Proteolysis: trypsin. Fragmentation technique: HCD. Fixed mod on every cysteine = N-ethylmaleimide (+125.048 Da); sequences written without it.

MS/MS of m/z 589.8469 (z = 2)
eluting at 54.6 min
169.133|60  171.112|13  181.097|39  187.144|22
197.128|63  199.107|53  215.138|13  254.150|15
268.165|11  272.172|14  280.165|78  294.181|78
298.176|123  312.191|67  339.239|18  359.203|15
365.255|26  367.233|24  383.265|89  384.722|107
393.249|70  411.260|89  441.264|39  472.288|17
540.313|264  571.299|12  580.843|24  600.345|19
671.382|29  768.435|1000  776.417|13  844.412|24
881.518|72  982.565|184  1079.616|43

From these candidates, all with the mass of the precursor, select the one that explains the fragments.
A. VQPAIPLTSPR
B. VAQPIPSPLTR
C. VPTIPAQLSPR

C, VPTIPAQLSPR. b and y ion matches: 4 for A, 3 for B and 15 for C.

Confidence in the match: 99%
Peak identities:
272.172,y2
359.203,y3
472.288,y4
600.345,y5
671.382,y6
768.435,y7
384.722,y7^2
881.518,y8
441.264,y8^2
982.565,y9
1079.616,y10
540.313,y10^2
197.128,b2
298.176,b3
411.260,b4
280.165,b3-H2O
393.249,b4-H2O
169.133,a2
383.265,a4
580.843,prec-H2O^2
171.112,int(PT-CO)
181.097,int(PT-H2O)
187.144,int(TI-CO)
199.107,int(PT)
215.138,int(TI)
294.181,int(PTI-H2O)
312.191,int(PTI)